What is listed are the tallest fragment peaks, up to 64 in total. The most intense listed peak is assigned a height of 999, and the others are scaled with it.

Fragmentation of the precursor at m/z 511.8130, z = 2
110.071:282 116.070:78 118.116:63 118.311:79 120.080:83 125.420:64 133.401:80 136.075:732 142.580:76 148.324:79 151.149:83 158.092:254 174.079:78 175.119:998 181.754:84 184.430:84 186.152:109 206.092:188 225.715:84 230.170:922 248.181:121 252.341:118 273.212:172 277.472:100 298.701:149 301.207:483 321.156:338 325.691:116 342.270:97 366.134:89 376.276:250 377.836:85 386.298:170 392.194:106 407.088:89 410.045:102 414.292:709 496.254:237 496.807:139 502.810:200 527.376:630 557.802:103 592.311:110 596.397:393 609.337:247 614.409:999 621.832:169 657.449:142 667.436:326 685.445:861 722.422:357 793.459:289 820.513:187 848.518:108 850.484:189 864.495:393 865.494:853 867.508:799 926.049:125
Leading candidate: [+229.1629]-AILSAYR
Estimated confidence: 99%
Competing matches: none
Molecular formula: C44[13C]4H80N11[15N]O12 | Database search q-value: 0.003 | Precursor neutral mass: 1021.611 Da | Order not fixed by the main ion series: none
What each peak is:
  175.119 y1
  496.254 y4
  609.337 y5
  722.422 y6
  301.207 b1
  414.292 b2
  527.376 b3
  614.409 b4
  685.445 b5
  158.092 y1-NH3
  321.156 y2-NH3
  392.194 y3-NH3
  592.311 y5-NH3
  596.397 b4-H2O
  667.436 b5-H2O
  273.212 a1
  386.298 a2
  657.449 a5
  502.810 prec-H2O^2
  136.075 Y immonium
  230.170 tag ion

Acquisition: Species sampled: Canis lupus familiaris. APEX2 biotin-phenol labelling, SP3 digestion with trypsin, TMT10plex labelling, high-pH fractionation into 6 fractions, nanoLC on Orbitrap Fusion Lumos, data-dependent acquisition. Sample conditions: strain: MDCK-II. Digestion of the proteins employed trypsin. Tandem mass spectra were obtained on Orbitrap Fusion Lumos.